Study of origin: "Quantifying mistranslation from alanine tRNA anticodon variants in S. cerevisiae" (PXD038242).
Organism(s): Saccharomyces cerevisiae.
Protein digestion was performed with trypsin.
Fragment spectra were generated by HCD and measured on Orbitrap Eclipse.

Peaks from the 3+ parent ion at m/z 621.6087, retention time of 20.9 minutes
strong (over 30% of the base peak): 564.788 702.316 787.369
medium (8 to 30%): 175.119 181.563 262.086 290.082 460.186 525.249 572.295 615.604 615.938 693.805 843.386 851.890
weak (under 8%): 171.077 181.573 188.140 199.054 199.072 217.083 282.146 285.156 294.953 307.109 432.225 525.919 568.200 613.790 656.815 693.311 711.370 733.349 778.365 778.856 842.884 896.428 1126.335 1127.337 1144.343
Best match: C[Carbamidomethyl]EK[Acetyl]C[Carbamidomethyl]DTNNARPNWR (0.99)
Theoretical neutral mass: 1861.7948 Da | Matched intensity: 80% | Backbone bonds with an ion: 6 of 13 | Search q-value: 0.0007 | Protein: Replication factor A protein 1 (RFA1, P22336) | Residues whose order the peaks leave open: C4-D5, T6-R10, P11-W13
Peaks accounted for:
- y1, 175.12
- int. DT-H2O, 199.07
- int. DT, 217.08
- a2, 262.09
- b2, 290.08
- b3, 460.19
- y12+++, 525.25
- y9++, 564.79
- y4, 572.30
- y10-NH3++, 613.79
- prec-H2O+++, 615.60
- prec-H2O+++ isotope, 615.94
- y11-H2O++, 693.31
- y11-NH3++, 693.81
- y11++, 702.32
- y5-NH3, 711.37
- y12-H2O++, 778.37
- y12-NH3++, 778.86
- y12++, 787.37
- y13-H2O++, 842.88
- y13-H2O++ isotope, 843.39
- y13++, 851.89